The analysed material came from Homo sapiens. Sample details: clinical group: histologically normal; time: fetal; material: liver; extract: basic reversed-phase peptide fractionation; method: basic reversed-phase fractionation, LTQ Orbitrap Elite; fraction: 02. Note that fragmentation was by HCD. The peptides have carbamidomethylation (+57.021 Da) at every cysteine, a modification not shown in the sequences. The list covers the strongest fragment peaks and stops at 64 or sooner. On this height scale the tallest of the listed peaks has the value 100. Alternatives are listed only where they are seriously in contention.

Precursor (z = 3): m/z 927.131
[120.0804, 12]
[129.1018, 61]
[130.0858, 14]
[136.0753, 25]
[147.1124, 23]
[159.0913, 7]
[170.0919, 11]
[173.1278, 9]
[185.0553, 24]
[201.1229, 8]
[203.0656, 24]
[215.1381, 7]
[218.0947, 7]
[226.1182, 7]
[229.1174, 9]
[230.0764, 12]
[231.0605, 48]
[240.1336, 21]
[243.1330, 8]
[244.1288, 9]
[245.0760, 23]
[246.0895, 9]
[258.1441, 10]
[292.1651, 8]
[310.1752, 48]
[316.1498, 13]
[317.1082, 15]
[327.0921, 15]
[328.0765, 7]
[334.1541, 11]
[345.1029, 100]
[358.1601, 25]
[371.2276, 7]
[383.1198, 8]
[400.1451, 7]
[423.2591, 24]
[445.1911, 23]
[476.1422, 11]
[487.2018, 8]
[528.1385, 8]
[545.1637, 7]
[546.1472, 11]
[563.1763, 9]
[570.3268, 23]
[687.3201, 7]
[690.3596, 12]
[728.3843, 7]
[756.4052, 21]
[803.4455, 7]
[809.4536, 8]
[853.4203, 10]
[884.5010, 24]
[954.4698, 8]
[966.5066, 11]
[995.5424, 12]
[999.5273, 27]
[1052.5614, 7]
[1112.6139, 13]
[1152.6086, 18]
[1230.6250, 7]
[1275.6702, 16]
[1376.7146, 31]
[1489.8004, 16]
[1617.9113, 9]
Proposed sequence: DDNMSLDEIEKLTYIDKWFLYK (firm, 99%)
Molecular formula: C128H191N27O40S; Monoisotopic mass: 2778.3462 Da; Explained intensity: 85%; Bond coverage: 16 of 21; Protein: Carbamoyl-phosphate synthase [ammonia], mitochondrial (CPS1, P31327); Taxon: Homo sapiens; Precursor neutral mass: 2778.371 Da; Stretches of unproven order: L6-E10
Peak identities: 120.0804 (Imm-F) | 129.1018 (y1-H2O) | 130.0858 (y1-NH3) | 136.0753 (Imm-Y) | 147.1124 (y1) | 159.0913 (Imm-W) | 173.1278 (int(SL-CO)) | 201.1229 (int(SL)) | 203.0656 (a2) | 215.1381 (int(LT)) | 218.0947 (int(NM-CO)) | 229.1174 (int(LD)) | 230.0764 (int(DN)) | 231.0605 (b2) | 240.1336 (int(EK-H2O)) | 243.1330 (int(EI)) | 244.1288 (int(DK)) | 245.0760 (int(DE)) | 246.0895 (int(NM)) | 258.1441 (int(EK)) | 292.1651 (y2-H2O) | 310.1752 (y2) | 316.1498 (int(SLD)) | 317.1082 (a3) | 327.0921 (b3-H2O) | 328.0765 (b3-NH3) | 334.1541 (int(WF)) | 345.1029 (b3) | 358.1601 (int(LDE)) | 371.2276 (int(IEK)) | 423.2591 (y3) | 445.1911 (int(SLDE)) | 476.1422 (b4) | 487.2018 (int(DEIE)) | 545.1637 (b5-H2O) | 546.1472 (b5-NH3) | 563.1763 (b5) | 570.3268 (y4) | 756.4052 (y5) | 809.4536 (y12(2+)) | 884.5010 (y6) | 999.5273 (y7) | 1112.6139 (y8) | 1152.6086 (y18(2+)) | 1275.6702 (y9) | 1376.7146 (y10) | 1489.8004 (y11) | 1617.9113 (y12)